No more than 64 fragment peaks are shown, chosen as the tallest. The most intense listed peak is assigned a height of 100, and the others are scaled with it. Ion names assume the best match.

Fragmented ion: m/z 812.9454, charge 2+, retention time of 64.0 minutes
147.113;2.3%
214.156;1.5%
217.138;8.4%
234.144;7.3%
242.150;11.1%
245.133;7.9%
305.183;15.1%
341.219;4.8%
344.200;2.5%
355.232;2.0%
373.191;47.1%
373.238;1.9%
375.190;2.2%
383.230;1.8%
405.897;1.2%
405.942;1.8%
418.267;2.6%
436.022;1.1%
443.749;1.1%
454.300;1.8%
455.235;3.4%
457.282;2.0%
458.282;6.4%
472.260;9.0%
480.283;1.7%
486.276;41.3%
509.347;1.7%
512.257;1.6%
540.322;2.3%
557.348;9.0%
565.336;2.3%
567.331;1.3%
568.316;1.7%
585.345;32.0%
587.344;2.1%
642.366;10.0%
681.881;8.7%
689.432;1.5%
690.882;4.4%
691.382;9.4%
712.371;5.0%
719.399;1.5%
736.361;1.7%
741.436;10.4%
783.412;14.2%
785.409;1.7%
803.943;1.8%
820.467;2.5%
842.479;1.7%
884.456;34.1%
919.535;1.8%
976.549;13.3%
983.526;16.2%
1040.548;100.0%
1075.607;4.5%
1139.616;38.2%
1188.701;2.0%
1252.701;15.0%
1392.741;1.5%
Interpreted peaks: 147.11 [y1 +K] | 234.14 [y2 +S] | 305.18 [y3 +A] | 418.27 [y4 +I] | 565.34 [y5 +F] | 712.37 [y6 +M[+15.9949]] | 783.41 [y7 +A] | 884.46 [y8 +T] | 983.53 [y9 +V] | 1040.55 [y10 +G] | 1139.62 [y11 +V] | 1252.70 [y12 +L] | 690.88 [y13++ +Q] | 245.13 [b2 +ML] | 373.19 [b3 +Q] | 486.28 [b4 +L] | 585.35 [b5 +V] | 642.37 [b6 +G] | 741.44 [b7 +V] | 842.48 [b8 +T] | 976.55 [y10-CH4SO] | 1188.70 [y12-CH4SO] | 681.88 [y13-H2O++] | 567.33 [b5-H2O] | 568.32 [b5-NH3] | 217.14 [a2] | 458.28 [a4] | 557.35 [a5] | 803.94 [prec-H2O++] | 214.16 [internal LQ-CO] | 242.15 [internal LQ] | 341.22 [internal QLV] | 355.23 [internal LQL] | 454.30 [internal LQLV]
Top hit: MLQLVGVTAM[+15.9949]FIASK (confidence 0.99)
Modifications: oxidation on M10
Share of listed intensity explained: 88%
Cleavages seen: 13 of 14
Residues whose order the peaks leave open: M1-L2

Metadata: Organism of origin: Homo sapiens. Proteolysis: trypsin. MS2 fragmentation method: HCD.